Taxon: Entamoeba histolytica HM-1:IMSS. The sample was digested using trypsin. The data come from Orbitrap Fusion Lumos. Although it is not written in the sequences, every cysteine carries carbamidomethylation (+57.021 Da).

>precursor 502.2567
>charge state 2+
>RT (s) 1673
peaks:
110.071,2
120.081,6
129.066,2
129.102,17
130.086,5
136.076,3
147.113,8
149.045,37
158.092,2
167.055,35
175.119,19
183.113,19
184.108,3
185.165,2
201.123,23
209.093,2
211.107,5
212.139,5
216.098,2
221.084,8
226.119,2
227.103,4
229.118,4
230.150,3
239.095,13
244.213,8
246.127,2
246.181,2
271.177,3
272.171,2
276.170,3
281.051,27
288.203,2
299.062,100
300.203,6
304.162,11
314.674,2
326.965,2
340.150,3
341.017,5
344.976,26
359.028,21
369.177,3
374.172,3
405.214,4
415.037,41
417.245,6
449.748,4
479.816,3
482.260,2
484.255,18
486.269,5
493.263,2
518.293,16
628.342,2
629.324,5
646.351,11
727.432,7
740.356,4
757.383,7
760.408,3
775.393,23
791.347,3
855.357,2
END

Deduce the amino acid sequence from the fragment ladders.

Charge 2+ and m/z 502.2567 put the neutral mass of the precursor at 1002.499 Da.

Start at 19.018 (water plus a proton) and follow the y series from the C-terminus:
y1 175.119: +156.101 = R
y2 304.162: +129.043 = E
y3 417.245: +113.083 = L/I
y4 518.293: +101.048 = T
y5 646.351: +128.058 = Q
y6 775.393: +129.042 = E
Gap between the last y ion and the whole peptide (MH+): 228.11 = perhaps D + L/I, or E + V, or M + P (order unknown)

Putting the steps together: [228.11 Da]EQTLER. This is not a full sequence. I and L are not distinguished.

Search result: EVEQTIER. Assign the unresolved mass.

228.11 Da is EV, whose residues add up to 228.111.
The whole peptide comes to 1002.498 Da, against 1002.499 measured.

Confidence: confident, 99%
Ion assignments:
y6	775.393
a2	201.123
y1	175.119
y4	518.293
y5	646.351
y2	304.162
y6-H2O	757.383
y3	417.245
y5-NH3	629.324
b2-H2O	211.107
b2	229.118
b3-H2O	340.150
y5-H2O++	314.674
y5-H2O	628.342
y1-NH3	158.092